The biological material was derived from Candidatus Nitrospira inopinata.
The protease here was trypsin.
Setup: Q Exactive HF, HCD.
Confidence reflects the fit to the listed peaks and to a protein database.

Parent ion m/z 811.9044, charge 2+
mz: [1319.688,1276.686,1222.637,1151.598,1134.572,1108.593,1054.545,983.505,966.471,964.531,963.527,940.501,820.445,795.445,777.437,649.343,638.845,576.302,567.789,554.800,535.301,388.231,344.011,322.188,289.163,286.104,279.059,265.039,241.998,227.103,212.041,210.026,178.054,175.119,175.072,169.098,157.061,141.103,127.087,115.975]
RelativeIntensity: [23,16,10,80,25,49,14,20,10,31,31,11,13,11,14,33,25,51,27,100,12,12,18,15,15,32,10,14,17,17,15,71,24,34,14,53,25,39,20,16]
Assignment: SSEPAPAYK(+43.01)NFVNR - 0.90
PTMs: carbamylation on K9; Formula: C71H107N21O23; Calculated mass: 1621.7849 Da; Error: +5.8 ppm; Matched intensity: 51%; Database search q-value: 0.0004; Observed mass: 1621.794 Da; Order taken from the database: none
Assignments: 141.103 internal PA-CO; 157.061 b2-H2O; 169.098 internal PA; 175.072 b2; 175.119 y1; 227.103 internal EP; 286.104 b3-H2O; 289.163 y2; 388.231 y3; 535.301 y4; 567.789 y9-NH3(2+); 576.302 y9(2+); 649.343 y5; 820.445 y6; 983.505 y7; 1054.545 y8; 1134.572 y9-NH3; 1151.598 y9; 1222.637 y10; 1319.688 y11